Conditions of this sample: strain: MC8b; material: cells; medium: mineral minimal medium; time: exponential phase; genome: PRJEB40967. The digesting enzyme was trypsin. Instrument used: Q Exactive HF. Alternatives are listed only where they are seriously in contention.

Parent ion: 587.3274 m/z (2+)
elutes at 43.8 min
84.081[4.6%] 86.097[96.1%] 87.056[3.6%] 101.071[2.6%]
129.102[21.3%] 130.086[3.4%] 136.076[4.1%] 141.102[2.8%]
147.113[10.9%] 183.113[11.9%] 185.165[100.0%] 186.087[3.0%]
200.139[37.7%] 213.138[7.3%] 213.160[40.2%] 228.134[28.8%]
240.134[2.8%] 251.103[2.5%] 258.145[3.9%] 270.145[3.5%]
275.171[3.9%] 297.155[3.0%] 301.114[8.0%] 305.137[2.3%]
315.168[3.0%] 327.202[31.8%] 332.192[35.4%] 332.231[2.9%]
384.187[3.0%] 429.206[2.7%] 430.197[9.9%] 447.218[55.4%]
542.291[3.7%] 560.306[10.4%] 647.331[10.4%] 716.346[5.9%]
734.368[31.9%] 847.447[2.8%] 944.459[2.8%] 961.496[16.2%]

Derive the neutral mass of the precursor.
That works out to 1172.640 Da: (m/z − 1.00728) × 2.

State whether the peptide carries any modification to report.
Yes. What should be reported: deamidation on N8.

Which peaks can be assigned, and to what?
147.113 [y1]; 275.171 [y2]; 332.192 [y3]; 447.218 [y4]; 560.306 [y5]; 647.331 [y6]; 734.368 [y7]; 847.447 [y8]; 961.496 [y9]; 213.160 [b2]; 327.202 [b3]; 129.102 [y1-H2O]; 130.086 [y1-NH3]; 258.145 [y2-NH3]; 315.168 [y3-NH3]; 429.206 [y4-H2O]; 430.197 [y4-NH3]; 716.346 [y7-H2O]; 944.459 [y9-NH3]; 185.165 [a2]; 186.087 [GQ internal]; 200.139 [IN-CO internal]; 228.134 [IN internal]; 301.114 [N(+0.98)GQ internal]; 84.081 [K-NH3 immonium]; 86.097 [L/I immonium]; 87.056 [N immonium]; 101.071 [Q immonium]

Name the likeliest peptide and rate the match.
1) VINISSIN(+0.98)GQK: secure, 99%

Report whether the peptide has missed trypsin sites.
No missed cleavages.

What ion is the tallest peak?
The ion at m/z 185.165 is a2, corresponding to the first 2 residues (VI), charge 1+, minus CO.

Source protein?
3-oxoacyl-[acyl-carrier-protein] reductase /acetoacetyl-CoA reductase (SAMN04488557_2761, A0A1I7NQ42, Hyphomicrobium facile), residues 129 to 139 (other genes whose proteins hold it: 1).